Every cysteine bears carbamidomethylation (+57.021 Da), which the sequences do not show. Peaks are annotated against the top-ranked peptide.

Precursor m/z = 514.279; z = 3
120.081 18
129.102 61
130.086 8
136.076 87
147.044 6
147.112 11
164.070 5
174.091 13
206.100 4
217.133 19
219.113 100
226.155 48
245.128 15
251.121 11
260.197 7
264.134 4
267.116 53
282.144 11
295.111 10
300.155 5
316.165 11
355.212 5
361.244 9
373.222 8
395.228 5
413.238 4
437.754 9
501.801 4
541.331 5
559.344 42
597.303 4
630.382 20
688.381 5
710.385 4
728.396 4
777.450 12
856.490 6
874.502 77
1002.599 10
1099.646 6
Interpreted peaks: 147.11 [y1 +K], 260.20 [y2 +L], 361.24 [y3 +T], 559.34 [y5 +PT], 630.38 [y6 +A], 777.45 [y7 +F], 874.50 [y8 +P], 437.75 [y8(2+)], 1002.60 [y9 +K], 501.80 [y9(2+)], 1099.65 [y10 +P], 295.11 [b2 +YM], 129.10 [y1-18], 130.09 [y1-17], 541.33 [y5-18], 856.49 [y8-18], 267.12 [a2], 217.13 [int FP-28], 219.11 [int FA], 226.16 [int PK], 245.13 [int FP], 282.14 [int PTT-18], 300.16 [int PTT], 316.17 [int PFA], 373.22 [int FPK], 413.24 [int PTTL], 120.08 [immonium F], 136.08 [immonium Y]
Likeliest peptide: YMFPKPFAPTTLK (prob. 0.99)
PTMs: none | Chemical formula: C76H113N15O17S | Monoisotopic mass: 1539.8160 Da | Intensity explained: 90% | Bond coverage: 10 of 12 | Stretches of unproven order: Y1-M2, P9-T10

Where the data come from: The protease used was trypsin. Measured on Orbitrap Fusion.